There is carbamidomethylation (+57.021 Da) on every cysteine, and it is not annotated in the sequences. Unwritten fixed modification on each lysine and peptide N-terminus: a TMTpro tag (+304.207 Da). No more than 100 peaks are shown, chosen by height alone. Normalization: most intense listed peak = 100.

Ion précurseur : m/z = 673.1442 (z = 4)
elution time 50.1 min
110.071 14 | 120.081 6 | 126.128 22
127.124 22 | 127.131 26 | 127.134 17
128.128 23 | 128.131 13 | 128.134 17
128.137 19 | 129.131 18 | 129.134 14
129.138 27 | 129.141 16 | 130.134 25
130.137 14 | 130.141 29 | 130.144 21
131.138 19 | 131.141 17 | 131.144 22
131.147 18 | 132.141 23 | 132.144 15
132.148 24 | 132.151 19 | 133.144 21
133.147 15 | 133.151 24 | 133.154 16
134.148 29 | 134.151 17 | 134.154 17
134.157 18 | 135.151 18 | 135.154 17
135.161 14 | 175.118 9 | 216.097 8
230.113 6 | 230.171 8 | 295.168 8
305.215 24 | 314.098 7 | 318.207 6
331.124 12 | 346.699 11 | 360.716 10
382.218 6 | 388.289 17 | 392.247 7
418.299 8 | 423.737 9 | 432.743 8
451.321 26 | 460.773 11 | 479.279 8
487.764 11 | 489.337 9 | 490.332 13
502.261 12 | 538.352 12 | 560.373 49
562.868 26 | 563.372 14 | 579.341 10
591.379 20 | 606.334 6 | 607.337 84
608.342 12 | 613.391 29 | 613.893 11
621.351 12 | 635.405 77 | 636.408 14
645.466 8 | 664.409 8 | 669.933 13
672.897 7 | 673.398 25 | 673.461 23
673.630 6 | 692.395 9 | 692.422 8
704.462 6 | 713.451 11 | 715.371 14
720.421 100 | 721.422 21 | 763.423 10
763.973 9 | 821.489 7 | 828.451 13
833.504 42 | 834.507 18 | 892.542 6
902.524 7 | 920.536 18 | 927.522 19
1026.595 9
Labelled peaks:
y1 +K: 451.321
y2 +S: 538.352
y3 +P: 635.405
y3++: 318.207
y5++ +GK: 562.868
y6++ +T: 613.391
y7++ +L: 669.933
y8++ +S: 713.451
y9++ +T: 763.973
y10++ +D: 821.489
b1 +S: 392.247
b2 +S: 479.279
b3 +Q: 607.337
b4 +L: 720.421
b5 +L: 833.504
b6 +S: 920.536
b6-H2O: 902.524
a3: 579.341
a4: 692.422
a6: 892.542
int. SQ: 216.097
int. SQD: 331.124
int. GK: 490.332
int. TGK: 591.379
int. LTGK: 704.462
whole tag: 305.215
tag reporter: 126.128
tag reporter: 127.124
tag reporter: 127.131
tag reporter: 127.134
tag reporter: 128.128
tag reporter: 128.131
tag reporter: 128.134
tag reporter: 128.137
tag reporter: 129.131
tag reporter: 129.134
tag reporter: 129.138
tag reporter: 129.141
tag reporter: 130.134
tag reporter: 130.137
tag reporter: 130.141
tag reporter: 130.144
tag reporter: 131.138
tag reporter: 131.141
tag reporter: 131.144
tag reporter: 131.147
tag reporter: 132.141
tag reporter: 132.144
tag reporter: 132.148
tag reporter: 132.151
tag reporter: 133.144
tag reporter: 133.147
tag reporter: 133.151
tag reporter: 133.154
tag reporter: 134.148
tag reporter: 134.151
tag reporter: 134.154
tag reporter: 134.157
tag reporter: 135.151
tag reporter: 135.154
tag reporter: 135.161
y5++ M+1: 563.372
b3 M+1: 608.342
y6++ M+1: 613.893
y3 M+1: 636.408
b4 M+1: 721.422
b5 M+1: 834.507
Peptide call: SSQLLSQDTSLTGKPSK
Conf.: confident
Modifications: only the fixed ones
Elemental formula: C98[13C]21H204N24[15N]6O38
Calculated monoisotopic mass: 2688.5479 Da
Matched intensity: 78%
Bond coverage: 15 of 16
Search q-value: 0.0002
Protein: Protein NPAT (NPAT, Q14207)
Residues: 530-546
Protein's organism: Homo sapiens
Measured neutral mass: 2688.548 Da
Order not fixed by the main ion series: G13-K14

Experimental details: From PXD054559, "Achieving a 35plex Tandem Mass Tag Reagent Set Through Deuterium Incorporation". The specimen is from Homo sapiens. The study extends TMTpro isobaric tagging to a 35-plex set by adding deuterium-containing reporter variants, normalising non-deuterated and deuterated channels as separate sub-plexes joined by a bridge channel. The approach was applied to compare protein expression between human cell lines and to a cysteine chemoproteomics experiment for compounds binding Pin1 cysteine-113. Sample details: material: cells. Enzyme: trypsin. Fragmentation was carried out by HCD.